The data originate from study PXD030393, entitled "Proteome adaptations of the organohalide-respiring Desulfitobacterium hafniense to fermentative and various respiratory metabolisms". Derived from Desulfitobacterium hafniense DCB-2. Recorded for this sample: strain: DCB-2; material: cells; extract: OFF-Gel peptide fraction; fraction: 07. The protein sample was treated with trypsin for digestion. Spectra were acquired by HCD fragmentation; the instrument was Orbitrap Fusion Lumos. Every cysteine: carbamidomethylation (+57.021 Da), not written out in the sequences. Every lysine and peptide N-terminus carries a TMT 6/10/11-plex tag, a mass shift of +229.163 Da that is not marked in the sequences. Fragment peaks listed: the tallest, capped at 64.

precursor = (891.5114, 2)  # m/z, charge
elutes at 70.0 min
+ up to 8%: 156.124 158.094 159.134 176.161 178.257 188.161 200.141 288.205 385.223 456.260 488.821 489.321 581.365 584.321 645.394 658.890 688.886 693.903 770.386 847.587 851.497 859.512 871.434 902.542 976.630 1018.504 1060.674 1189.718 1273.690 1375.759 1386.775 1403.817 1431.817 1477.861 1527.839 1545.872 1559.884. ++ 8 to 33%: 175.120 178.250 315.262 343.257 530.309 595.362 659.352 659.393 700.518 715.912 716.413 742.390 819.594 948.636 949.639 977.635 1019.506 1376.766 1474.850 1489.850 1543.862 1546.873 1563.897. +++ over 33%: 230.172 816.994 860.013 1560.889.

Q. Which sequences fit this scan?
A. IKFEM(ox)EQNLR, near certain

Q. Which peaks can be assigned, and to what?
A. 230.172 [tag ion], 175.120 [y1], 530.309 [y4], 742.390 [y6-CH4SO], 315.262 [a1], 700.518 [b2], 819.594 [a3], 343.257 [b1], 949.639 [a4 M+1], 948.636 [a4], 659.352 [y5], 158.094 [y1-NH3], 847.587 [b3], 859.512 [p-CH4SO^2], 976.630 [b4], 385.223 [y3-NH3], 1018.504 [y8-CH4SO], 871.434 [y7-CH4SO], 288.205 [y2], 1375.759 [y9-CH4SO]

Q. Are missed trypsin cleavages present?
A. Yes, 1; the enzyme did not cut after K2.

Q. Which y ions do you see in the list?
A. y1, y2, y4 and y5.